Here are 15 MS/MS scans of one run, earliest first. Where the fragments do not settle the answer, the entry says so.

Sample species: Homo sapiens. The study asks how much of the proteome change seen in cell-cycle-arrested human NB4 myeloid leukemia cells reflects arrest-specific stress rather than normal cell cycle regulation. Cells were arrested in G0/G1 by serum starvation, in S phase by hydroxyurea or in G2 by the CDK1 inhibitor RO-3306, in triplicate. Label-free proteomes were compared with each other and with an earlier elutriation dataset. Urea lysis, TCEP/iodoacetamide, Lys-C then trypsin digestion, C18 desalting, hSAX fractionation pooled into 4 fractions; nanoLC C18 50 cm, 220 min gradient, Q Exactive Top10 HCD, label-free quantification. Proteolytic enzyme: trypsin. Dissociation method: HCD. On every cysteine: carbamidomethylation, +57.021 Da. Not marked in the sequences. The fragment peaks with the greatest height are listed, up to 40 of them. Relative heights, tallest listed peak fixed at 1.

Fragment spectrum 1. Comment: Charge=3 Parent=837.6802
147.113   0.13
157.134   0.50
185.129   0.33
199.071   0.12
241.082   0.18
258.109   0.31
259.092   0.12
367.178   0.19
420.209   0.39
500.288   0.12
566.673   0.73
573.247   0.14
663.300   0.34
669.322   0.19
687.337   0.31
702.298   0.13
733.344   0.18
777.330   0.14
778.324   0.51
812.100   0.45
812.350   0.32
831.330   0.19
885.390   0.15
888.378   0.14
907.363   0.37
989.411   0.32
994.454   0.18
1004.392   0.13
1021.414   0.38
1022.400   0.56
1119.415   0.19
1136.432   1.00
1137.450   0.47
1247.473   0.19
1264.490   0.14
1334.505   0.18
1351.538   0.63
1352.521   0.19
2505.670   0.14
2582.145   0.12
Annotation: y1 (147.113), y4 (420.209), y6 (663.300), y7 (778.324), y8 (907.363), y9 (1022.400), y10 (1136.432), y11 (1264.490), y12 (1351.538), b2 (185.129), b8 (687.337), y9-H2O (1004.392), y10-NH3 (1119.415), y11-NH3 (1247.473), y12-NH3 (1334.505), b8-H2O (669.322), b10-H2O (885.390), a2 (157.134), internal EE-H2O (241.082), internal EQ (258.109), internal EE (259.092)
Putative peptide: ALTSADGASEEQSQNDEDN[+0.9840]QGSEK (prob. 50%); ALTSADGASEEQSQNDEDNQ[+0.9840]GSEK (prob. 40%)

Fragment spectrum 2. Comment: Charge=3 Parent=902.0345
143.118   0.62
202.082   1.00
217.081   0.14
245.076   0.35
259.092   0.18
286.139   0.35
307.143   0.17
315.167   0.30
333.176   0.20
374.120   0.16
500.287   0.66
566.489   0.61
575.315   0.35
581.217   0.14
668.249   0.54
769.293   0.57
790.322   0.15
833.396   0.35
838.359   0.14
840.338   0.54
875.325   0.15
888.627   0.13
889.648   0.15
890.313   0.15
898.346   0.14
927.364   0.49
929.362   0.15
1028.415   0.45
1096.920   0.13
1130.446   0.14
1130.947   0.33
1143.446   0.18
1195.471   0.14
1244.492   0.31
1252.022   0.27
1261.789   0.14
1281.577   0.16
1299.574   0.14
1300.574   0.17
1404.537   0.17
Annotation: y2 (307.143), y4 (581.217), y5 (668.249), y6 (769.293), y7 (840.338), y8 (927.364), y9 (1028.415), y10 (1143.446), y11 (1244.492), y12 (1404.537), y20 2+ (1130.446), b2 (202.082), b3 (315.167), b12 (1299.574), b15 2+ (838.359), b12-H2O (1281.577), internal ES (217.081), y20 2+ 13C (1130.947), b12 13C (1300.574)
Putative peptide: SNLETESSHQSVCTDTSATSCNCK as its M+1 isotope (prob. 75%); SNLETESSHQ[+0.9840]SVCTDTSATSCNCK (prob. 15%)

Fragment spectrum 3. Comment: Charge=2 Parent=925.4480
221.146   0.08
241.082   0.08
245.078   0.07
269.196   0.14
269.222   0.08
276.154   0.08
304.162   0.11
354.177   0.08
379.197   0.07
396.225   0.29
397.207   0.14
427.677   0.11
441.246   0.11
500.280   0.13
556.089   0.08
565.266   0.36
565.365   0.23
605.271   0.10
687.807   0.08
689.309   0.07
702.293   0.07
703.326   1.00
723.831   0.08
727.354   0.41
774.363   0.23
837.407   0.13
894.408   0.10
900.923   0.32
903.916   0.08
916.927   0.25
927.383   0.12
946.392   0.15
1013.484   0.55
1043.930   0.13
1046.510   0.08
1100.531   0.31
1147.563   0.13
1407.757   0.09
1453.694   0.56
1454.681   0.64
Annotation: y2 (276.154), y7 (703.326), y8 (774.363), y11 (1013.484), y12 (1100.531), y15 (1453.694), y15 2+ (727.354), b4 (397.207), b8 (837.407), b12 (1147.563), b4-H2O (379.197), p-NH3 2+ (916.927), internal DE (245.078), internal PQQ (354.177)
Putative peptide: APVQ[+0.9840]PQQSPAAAPGGTDEK (prob. 85%)

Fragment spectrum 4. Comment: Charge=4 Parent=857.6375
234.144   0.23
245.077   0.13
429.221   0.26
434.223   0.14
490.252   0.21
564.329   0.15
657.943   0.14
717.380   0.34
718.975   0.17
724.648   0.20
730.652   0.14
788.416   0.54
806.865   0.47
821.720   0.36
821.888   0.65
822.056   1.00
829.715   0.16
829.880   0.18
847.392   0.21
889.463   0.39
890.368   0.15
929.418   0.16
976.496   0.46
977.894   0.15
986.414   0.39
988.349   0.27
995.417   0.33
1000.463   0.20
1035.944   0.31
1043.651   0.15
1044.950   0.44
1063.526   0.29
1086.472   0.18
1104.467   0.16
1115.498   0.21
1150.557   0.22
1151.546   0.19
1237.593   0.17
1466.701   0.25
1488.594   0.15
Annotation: y4 (490.252), y6 (717.380), y7 (788.416), y8 (889.463), y9 (976.496), y10 (1063.526), y11 (1150.557), y12 (1237.593), b18 2+ (995.417), b19 2+ (1044.950), b20 3+ (730.652), b18-H2O 2+ (986.414), b19-H2O 2+ (1035.944), b20-H2O 2+ (1086.472)
Putative peptide: EQHQHSDLDSNQTHSSGTVTSSSSTANIDDLK as its M+1 isotope (prob. 90%)

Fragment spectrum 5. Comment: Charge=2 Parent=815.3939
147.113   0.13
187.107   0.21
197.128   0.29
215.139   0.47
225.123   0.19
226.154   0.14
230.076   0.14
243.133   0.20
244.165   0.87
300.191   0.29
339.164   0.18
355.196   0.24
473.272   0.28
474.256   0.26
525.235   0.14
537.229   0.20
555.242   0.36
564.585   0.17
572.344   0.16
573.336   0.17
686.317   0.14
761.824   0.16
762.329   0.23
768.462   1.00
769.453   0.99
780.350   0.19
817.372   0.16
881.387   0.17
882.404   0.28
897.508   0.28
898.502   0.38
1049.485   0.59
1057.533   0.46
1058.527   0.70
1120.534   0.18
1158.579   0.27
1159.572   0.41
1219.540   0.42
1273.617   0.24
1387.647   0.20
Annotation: y1 (147.113), y2 (244.165), y4 (473.272), y5 (572.344), y7 (768.462), y8 (897.508), y9 (1057.533), y10 (1158.579), y11 (1273.617), y12 (1387.647), b2 (243.133), y2-H2O (226.154), y3-NH3 (355.196), b2-H2O (225.123), b3-H2O (339.164), b5-H2O (555.242), a2 (215.139), internal PV (197.128), internal NN[+0.9840] (230.076), internal VVT (300.191)
Putative peptide: ELNN[+0.9840]TCEPVVTQPK (prob. 98%)

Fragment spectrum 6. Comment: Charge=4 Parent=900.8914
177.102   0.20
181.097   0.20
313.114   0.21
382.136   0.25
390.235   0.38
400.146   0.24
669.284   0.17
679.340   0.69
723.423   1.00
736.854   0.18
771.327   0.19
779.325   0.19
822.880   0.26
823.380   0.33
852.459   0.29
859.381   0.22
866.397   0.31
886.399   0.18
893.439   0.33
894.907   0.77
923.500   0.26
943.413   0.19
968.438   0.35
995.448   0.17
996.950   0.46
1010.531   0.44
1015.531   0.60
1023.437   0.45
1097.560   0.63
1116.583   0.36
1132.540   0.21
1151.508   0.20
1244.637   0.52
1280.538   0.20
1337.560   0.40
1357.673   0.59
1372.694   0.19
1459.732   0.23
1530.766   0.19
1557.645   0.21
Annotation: y4 (390.235), y7 (723.423), y8 (852.459), y9 (923.500), y10 (1010.531), y11 (1097.560), y13 (1357.673), y13 2+ (679.340), y14 2+ (736.854), y16 2+ (822.880), y17 2+ (866.397), y18 2+ (894.907), y19 2+ (968.438), y20 2+ (996.950), y18-NH3 2+ (886.399), y16 2+ 13C (823.380)
Putative peptide: [+43.0058]-QGSGSSQPMEVQEGYGFGSGDDPYSSAEPHVSGVK (prob. 90%)

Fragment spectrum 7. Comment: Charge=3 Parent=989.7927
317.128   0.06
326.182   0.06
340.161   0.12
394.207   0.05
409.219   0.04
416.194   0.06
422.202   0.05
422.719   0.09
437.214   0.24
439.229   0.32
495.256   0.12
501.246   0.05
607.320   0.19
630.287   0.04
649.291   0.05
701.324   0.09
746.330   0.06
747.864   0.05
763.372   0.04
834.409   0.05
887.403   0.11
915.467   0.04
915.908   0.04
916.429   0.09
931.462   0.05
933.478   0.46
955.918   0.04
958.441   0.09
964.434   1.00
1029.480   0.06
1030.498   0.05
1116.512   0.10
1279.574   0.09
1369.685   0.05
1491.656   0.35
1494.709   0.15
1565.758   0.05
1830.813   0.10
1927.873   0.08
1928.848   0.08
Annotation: y3 (501.246), y4 (630.287), y5 (701.324), y6 (887.403), y7 (958.441), y8 (1029.480), y9 (1116.512), y10 (1279.574), y12 (1491.656), y12 2+ (746.330), y16 (1830.813), y16 2+ (915.908), y17 (1927.873), y17 2+ (964.434), y17-NH3 2+ (955.918), internal PGGQ (340.161), internal SAAW (416.194), internal PPGGQ (437.214), internal PAPTGA (495.256)
Putative peptide: [+43.0058]-M[+15.9949]GQAVPAPTGAPPGGQPDYSAAWAEYYR (prob. 90%)

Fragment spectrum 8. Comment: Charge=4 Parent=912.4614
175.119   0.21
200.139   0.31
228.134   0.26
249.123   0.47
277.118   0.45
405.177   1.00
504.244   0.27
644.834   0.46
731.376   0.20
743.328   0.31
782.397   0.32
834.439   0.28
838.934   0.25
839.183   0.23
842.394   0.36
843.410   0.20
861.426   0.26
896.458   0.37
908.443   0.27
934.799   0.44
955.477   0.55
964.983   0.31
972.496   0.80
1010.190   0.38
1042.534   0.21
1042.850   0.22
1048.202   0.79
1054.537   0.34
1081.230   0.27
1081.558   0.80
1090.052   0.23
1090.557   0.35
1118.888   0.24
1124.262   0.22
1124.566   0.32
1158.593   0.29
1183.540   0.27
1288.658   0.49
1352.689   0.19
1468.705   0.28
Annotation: y1 (175.119), y6 (743.328), y7 (842.394), y8 (955.477), y9 (1054.537), y11 (1288.658), y11 2+ (644.834), y13 2+ (782.397), y15 2+ (908.443), y16 2+ (964.983), y18 2+ (1090.052), y19 2+ (1158.593), y23 3+ (896.458), y24 3+ (934.799), y25 3+ (972.496), y26 3+ (1010.190), y27 3+ (1048.202), y28 3+ (1081.230), b2 (277.118), b3 (405.177), b4 (504.244), b6 (731.376), y18-NH3 2+ (1081.558), a2 (249.123), internal QV-CO (200.139), internal QV (228.134), y18 2+ 13C (1090.557)
Putative peptide: FEQVNLLDSNAVHHIIHDFQPHVIVHCAAER as its M+1 isotope (prob. 90%)

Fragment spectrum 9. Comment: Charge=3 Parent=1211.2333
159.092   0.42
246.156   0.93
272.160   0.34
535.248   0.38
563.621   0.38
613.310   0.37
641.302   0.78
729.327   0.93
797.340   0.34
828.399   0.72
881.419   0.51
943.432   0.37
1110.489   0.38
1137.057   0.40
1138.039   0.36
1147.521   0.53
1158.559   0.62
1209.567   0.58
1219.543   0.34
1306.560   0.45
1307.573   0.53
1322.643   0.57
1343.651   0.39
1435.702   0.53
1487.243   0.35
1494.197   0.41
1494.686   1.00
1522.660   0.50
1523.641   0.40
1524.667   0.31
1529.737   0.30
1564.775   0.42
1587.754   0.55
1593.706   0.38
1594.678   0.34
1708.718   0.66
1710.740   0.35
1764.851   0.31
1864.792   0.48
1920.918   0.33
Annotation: y8 (881.419), y10 (1147.521), y16 (1764.851), y18 (1920.918), y22 2+ (1137.057), y25 2+ (1343.651), y29 2+ (1529.737), b3 (272.160), W immonium (159.092)
Putative peptide: SALWDSGLDYLHGTGHGVGSFLNVHEGPCGISYK as its M+1 isotope (prob. 60%)

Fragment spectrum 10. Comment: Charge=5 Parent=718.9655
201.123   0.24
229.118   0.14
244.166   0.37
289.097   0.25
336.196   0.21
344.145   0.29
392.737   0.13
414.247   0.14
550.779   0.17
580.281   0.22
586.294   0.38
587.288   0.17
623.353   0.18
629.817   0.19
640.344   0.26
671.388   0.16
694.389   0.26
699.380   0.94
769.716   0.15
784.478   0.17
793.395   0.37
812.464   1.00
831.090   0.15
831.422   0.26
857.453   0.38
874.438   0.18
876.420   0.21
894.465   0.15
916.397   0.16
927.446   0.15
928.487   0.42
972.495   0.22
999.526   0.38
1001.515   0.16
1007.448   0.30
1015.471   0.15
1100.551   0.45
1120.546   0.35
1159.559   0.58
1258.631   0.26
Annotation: y2 (244.166), y5 (623.353), y6 (694.389), y7 (857.453), y8 (928.487), y9 (999.526), y10 (1159.559), y10 2+ (580.281), y11 (1258.631), y11 2+ (629.817), y20 3+ (769.716), y21 3+ (793.395), y22 3+ (831.090), b2 (201.123), b5 (586.294), b6 (699.380), b7 (812.464), b8 (972.495), b9 (1100.551), b9 2+ (550.779), a6 (671.388), internal DI (229.118), internal CQ (289.097), y22 3+ 13C (831.422)
Putative peptide: VTNRDIICQIAYARIEGDMIVCAAYAHELPK (prob. 99%)

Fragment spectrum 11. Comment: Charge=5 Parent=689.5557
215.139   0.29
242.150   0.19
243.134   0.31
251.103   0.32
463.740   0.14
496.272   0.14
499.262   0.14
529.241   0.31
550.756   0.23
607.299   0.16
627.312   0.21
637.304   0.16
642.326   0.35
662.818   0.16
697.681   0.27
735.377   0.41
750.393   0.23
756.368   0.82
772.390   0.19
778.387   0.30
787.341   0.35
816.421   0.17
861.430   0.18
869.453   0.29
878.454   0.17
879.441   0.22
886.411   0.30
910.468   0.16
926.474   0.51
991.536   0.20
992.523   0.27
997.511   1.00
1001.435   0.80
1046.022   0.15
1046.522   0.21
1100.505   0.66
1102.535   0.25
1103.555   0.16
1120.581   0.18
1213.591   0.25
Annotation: y5 (627.312), y6 (787.341), y7 (886.411), y8 (1001.435), y9 (1100.505), y9 2+ (550.756), y10 (1213.591), y10 2+ (607.299), y18 2+ (1046.022), y18 3+ (697.681), y19 3+ (735.377), y20 3+ (778.387), b4 (529.241), b5 (642.326), b6 (756.368), b7 (869.453), b8 (926.474), b8 2+ (463.740), b9 (997.511), b9 2+ (499.262), y11-NH3 2+ (662.818), a2 (251.103), internal LE-CO (215.139), internal LQ (242.150), internal LE (243.134), y18 2+ 13C (1046.522)
Putative peptide: DYIHINIGALELSANHNILQIVDVCHDVEK as its M+1 isotope (prob. 90%)

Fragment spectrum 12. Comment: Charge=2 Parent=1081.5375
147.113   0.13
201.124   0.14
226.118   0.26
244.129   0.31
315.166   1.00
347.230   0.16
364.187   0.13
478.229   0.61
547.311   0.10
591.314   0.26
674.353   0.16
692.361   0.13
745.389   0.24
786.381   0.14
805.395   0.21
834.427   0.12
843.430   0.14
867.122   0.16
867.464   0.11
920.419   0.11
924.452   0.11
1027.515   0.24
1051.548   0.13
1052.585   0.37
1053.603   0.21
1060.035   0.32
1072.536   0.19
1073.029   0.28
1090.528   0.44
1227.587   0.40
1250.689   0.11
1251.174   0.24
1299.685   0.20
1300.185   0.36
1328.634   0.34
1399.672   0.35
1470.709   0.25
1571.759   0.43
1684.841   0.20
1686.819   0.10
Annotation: y1 (147.113), y3 (347.230), y5 (547.311), y7 (805.395), y8 (920.419), y10 (1090.528), y11 (1227.587), y12 (1328.634), y13 (1399.672), y14 (1470.709), y15 (1571.759), y15 2+ (786.381), y16 (1684.841), y17 2+ (924.452), b2 (244.129), b3 (315.166), b4 (478.229), b5 (591.314), b6 (692.361), b10 (1072.536), b2-H2O (226.118), b6-H2O (674.353), b7-H2O (745.389), p-NH3 2+ (1073.029), internal SL (201.124)
Putative peptide: [+43.0058]-SLAYLTAATHGLDEEAESLK (prob. 99%)

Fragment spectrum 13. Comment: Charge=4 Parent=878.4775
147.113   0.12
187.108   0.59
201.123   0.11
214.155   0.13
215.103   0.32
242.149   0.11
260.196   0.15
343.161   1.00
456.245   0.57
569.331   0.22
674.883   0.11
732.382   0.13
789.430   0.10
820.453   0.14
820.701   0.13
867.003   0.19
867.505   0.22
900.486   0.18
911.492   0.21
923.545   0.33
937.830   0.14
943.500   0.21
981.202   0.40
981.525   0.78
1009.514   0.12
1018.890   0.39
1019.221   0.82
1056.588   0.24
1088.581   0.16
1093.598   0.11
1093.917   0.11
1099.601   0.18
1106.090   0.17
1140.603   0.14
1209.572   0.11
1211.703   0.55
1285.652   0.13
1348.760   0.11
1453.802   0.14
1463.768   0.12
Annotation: y1 (147.113), y2 (260.196), y11 (1211.703), y12 (1348.760), y12 2+ (674.883), y16 2+ (867.003), y17 2+ (923.545), y24 3+ (900.486), y25 3+ (943.500), y26 3+ (981.202), y27 3+ (1018.890), y28 3+ (1056.588), b2 (215.103), b3 (343.161), b4 (456.245), b5 (569.331), a2 (187.108), internal QI-CO (214.155), internal QI (242.149), y16 2+ 13C (867.505), y27 3+ 13C (1019.221)
Putative peptide: DVQIILESCHNQNILGTILHPNGNITELLLK as its M+1 isotope (prob. 85%)

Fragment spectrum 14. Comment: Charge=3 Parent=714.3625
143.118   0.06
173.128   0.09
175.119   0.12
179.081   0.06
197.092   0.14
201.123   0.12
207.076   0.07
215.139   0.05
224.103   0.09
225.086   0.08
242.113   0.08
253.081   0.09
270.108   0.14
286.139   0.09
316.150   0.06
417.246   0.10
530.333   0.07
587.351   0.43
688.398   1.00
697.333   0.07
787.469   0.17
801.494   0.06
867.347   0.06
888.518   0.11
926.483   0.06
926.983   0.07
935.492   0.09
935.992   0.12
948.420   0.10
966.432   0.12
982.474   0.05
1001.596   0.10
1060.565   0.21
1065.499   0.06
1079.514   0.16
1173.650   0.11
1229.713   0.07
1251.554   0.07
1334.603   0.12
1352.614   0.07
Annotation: y1 (175.119), y3 (417.246), y4 (530.333), y5 (587.351), y6 (688.398), y7 (787.469), y8 (888.518), y10 (1060.565), y11 (1173.650), y17 2+ (935.492), y17-H2O 2+ (926.483), y17-NH3 2+ (926.983), internal TV-CO (173.128), internal TV (201.123), internal IGD (286.139), internal DTV (316.150), internal PDFHTV (697.333), y17 2+ 13C (935.992)
Putative peptide: [+42.0106]-QTPDFHTVIGDTVTGLLER (prob. 90%)

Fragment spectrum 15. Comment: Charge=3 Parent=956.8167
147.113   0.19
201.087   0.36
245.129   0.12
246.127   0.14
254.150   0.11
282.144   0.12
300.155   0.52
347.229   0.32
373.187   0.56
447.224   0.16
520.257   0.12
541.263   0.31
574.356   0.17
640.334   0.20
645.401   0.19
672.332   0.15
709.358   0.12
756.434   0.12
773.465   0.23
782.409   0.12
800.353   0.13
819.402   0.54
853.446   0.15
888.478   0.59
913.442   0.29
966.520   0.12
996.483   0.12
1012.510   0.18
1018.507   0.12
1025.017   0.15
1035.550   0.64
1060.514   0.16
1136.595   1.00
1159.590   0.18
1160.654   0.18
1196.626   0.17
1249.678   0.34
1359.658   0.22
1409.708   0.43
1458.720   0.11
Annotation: y1 (147.113), y3 (347.229), y5 (574.356), y8 (888.478), y9 (1035.550), y10 (1136.595), y11 (1249.678), y12 (1409.708), y19 2+ (1025.017), b2 (201.087), b3 (300.155), b4 (447.224), b7 (819.402), b10 (1060.514), b13 (1359.658), b14 (1458.720), b3-H2O (282.144), internal FP (245.129), internal PFQ (373.187), internal FPFQ (520.257), internal PGSVAE (541.263)
Putative peptide: EAVFPFQPGSVAEVCITFDQANLTVK as its M+1 isotope (prob. 90%)